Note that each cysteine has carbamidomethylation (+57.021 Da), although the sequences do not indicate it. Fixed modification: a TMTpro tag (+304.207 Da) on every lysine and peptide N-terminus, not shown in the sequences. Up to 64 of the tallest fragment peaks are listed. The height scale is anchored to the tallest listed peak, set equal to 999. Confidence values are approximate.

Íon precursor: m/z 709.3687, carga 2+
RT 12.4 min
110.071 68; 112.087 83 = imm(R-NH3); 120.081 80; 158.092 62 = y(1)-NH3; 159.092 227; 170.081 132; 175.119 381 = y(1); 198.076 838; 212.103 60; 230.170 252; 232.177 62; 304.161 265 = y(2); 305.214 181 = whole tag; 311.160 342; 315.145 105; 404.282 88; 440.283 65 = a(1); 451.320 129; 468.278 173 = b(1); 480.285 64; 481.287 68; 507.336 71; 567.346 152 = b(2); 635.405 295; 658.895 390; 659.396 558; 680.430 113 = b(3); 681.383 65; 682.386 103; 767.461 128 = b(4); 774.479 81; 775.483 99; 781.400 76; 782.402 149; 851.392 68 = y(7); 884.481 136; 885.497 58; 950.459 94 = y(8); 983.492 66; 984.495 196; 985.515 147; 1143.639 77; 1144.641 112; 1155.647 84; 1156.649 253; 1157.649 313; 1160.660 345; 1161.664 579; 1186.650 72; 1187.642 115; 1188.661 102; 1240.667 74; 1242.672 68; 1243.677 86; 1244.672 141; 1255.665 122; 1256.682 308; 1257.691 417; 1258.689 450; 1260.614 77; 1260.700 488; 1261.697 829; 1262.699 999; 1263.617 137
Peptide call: YVLSMSEER 0.90
Formula: C55[13C]7H101N13[15N]2O20S
Theoretical neutral mass: 1416.7244 Da
Precursor mass error: -1.1 ppm
Matched intensity: 14%
Cleavages seen: 6 of 8
From protein: Probable ATP-dependent RNA helicase DDX41 (Ddx41, Q91VN6)
Precursor neutral mass: 1416.723 Da
Residues whose order the peaks leave open: M5-E7

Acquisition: The sample was obtained from Mus musculus. Sample details: material: hematopoietic progenitor cells; extract: total proteome; mixed genotypes: Csnk1a1 wild type, heterozygous floxed, haploinsufficient, E98V mutant; fraction: 28. Enzyme: trypsin. Which instrument and fragmentation? Orbitrap Exploris 480 and HCD.